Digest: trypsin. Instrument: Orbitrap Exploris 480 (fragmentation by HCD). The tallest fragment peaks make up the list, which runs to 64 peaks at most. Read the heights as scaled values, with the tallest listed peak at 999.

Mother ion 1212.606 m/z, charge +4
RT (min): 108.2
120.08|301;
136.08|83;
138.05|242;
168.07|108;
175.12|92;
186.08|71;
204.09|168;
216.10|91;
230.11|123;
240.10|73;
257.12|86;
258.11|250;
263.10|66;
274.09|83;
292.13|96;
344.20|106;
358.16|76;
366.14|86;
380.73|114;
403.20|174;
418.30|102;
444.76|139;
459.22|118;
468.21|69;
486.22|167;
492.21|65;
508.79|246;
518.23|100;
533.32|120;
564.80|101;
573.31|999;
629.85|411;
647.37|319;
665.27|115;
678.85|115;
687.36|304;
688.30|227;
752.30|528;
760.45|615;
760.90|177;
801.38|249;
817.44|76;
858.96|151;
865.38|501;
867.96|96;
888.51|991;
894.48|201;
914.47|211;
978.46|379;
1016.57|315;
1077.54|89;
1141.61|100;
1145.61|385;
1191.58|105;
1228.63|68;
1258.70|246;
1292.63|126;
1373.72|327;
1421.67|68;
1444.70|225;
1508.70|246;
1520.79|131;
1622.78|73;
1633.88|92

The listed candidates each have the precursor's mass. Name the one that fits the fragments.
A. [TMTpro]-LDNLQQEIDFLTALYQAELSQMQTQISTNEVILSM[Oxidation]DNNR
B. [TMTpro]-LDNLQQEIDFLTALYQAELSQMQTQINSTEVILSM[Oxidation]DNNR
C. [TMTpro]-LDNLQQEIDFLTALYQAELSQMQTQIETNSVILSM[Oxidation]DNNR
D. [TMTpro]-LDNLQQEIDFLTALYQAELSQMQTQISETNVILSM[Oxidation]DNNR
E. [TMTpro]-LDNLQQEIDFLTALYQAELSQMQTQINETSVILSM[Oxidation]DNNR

Answer: D
Matches (b and y ions) = 21 for A, 20 for B, 20 for C, 23 for D and 20 for E.

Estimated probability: 0.99
Labelled peaks: 120.08 imm(F), 136.08 imm(Y), 175.12 y1, 216.10 int SQ, 230.11 int QT, 240.10 int QE-H2O, 257.12 int QQ, 258.11 int QE, 263.10 int DF, 292.13 int YQ, 358.16 int EID, 403.20 y3, 418.30 b1, 486.22 int QEID, 492.21 int YQAE, 518.23 y4, 533.32 b2, 647.37 b3, 665.27 y5, 688.30 y6-CH4SO, 752.30 y6, 760.45 b4, 801.38 y7-CH4SO, 865.38 y7, 888.51 b5, 914.47 y8-CH4SO, 978.46 y8, 1016.57 b6, 1077.54 y9, 1145.61 b7, 1191.58 y10, 1228.63 y11-CH4SO, 1258.70 b8, 1292.63 y11, 1373.72 b9, 1421.67 y12, 1444.70 y13-CH4SO, 1508.70 y13, 1520.79 b10, 1633.88 b11